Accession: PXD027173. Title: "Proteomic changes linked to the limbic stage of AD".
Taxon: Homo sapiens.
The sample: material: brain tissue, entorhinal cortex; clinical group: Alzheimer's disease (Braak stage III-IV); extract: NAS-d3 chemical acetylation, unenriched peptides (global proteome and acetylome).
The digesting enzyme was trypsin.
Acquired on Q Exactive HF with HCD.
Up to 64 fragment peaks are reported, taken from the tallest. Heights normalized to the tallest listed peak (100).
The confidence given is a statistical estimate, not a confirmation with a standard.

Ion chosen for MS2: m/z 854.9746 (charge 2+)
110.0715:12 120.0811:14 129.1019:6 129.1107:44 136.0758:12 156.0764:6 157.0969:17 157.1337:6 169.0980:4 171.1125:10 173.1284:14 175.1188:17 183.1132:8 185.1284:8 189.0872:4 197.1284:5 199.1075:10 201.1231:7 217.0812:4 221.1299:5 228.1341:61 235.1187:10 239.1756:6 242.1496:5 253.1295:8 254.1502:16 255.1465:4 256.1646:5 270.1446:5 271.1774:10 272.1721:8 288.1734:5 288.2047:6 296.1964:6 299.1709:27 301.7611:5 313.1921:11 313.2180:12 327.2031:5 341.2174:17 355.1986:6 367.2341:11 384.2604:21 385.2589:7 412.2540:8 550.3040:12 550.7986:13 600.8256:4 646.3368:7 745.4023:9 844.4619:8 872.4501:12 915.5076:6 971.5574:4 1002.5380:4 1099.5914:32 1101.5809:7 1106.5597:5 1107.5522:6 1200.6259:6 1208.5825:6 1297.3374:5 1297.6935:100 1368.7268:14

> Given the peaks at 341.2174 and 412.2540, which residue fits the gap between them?
Taking the difference yields 71.0366, in agreement with alanine (A), residue mass 71.0371.

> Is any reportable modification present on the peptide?
Yes, modified as follows: carbamidomethylation on C13.

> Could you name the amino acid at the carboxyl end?
R, arginine.

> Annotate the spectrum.
y1+ +R 175.1188, y2+ +P 272.1721, y3+ +L 385.2589, y5+ +C[Carbamidomethyl]T 646.3368, y6+ +V 745.4023, y7+ +V 844.4619, y8+ +A 915.5076, y9+ +S 1002.5380, y10+ +P 1099.5914, y10++ 550.3040, y11+ +T 1200.6259, y11++ 600.8256, y12+ +P 1297.6935, y13+ +A 1368.7268, b2+ +GV 157.0969, b3+ +A 228.1341, b4+ +L 341.2174, b5+ +A 412.2540, y2-NH3+ 255.1465, a2+ 129.1019, a5+ 384.2604, int AL-CO 157.1337, int AP 169.0980, int VA 171.1125, int AL 185.1284, int PT 199.1075, int ALA 256.1646, int APT 270.1446, int PSAV 355.1986

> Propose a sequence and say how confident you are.
1. GVALAPTPSAVVC[Carbamidomethyl]TLPR (99%)

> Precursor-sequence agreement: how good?
Against the calculated m/z of 854.9744, the error is +0.3 ppm.

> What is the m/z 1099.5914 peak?
The peak at m/z 1099.5914 is the ion y10+, which here means the last 10 residues (PSAVVCTLPR), charge 1+.

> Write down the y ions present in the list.
y1, y2, y3, y5, y6, y7, y8, y9, y10, y11, y12 and y13.

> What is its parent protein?
Inactive phospholipase C-like protein 2 (PLCL2, Q9UPR0), residues 78 to 94.